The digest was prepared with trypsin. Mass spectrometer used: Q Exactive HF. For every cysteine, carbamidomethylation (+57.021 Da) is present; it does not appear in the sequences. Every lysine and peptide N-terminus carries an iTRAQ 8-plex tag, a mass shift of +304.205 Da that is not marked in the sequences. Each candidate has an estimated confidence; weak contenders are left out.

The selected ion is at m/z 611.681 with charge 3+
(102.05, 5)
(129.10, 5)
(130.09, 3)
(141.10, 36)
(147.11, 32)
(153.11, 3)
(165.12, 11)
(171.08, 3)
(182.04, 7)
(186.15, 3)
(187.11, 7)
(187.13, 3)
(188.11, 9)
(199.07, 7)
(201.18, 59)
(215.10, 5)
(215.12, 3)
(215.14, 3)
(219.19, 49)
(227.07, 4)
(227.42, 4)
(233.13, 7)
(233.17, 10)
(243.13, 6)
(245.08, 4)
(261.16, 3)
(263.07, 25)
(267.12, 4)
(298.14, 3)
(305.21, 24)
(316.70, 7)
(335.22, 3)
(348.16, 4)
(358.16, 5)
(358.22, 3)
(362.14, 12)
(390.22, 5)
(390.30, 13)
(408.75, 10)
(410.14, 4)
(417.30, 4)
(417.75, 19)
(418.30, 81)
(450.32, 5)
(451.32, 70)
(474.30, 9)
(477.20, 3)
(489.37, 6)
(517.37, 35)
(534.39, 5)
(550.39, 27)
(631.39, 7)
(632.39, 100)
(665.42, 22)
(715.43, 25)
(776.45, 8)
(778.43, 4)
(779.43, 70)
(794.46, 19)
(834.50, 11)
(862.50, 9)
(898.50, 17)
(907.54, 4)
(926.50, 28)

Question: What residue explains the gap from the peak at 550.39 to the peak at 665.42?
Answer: Subtraction gives 115.03, which matches the residue mass of aspartate (D) (115.03).

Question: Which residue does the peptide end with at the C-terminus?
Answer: K (lysine).

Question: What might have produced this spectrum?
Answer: LVDM(+15.99)FLEDVK 0.99

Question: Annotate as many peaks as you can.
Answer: 102.05 (Imm-E) | 215.14 (LE-CO internal) | 233.17 (FL-CO internal) | 243.13 (LE internal) | 261.16 (FL internal) | 263.07 (DM(+15.99) internal) | 305.21 (whole tag) | 358.16 (LED internal) | 362.14 (VDM(+15.99) internal) | 390.30 (a1) | 410.14 (DM(+15.99)F internal) | 418.30 (b1) | 451.32 (y1) | 489.37 (a2) | 517.37 (b2) | 550.39 (y2) | 632.39 (b3) | 665.42 (y3) | 715.43 (b4-CH4SO) | 776.45 (y4-H2O) | 779.43 (b4) | 794.46 (y4) | 862.50 (b5-CH4SO) | 898.50 (a5) | 907.54 (y5) | 926.50 (b5)

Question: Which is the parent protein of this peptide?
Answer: Serpin family A member 1 (SERPINA1, A0A452FJ07), residues 148 to 157.

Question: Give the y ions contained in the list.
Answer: y1, y2, y3, y4 and y5.

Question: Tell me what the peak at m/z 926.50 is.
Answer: m/z 926.50 is b5: the first 5 residues (LVDMF), charge 1+.

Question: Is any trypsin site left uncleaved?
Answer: Missed cleavages: none.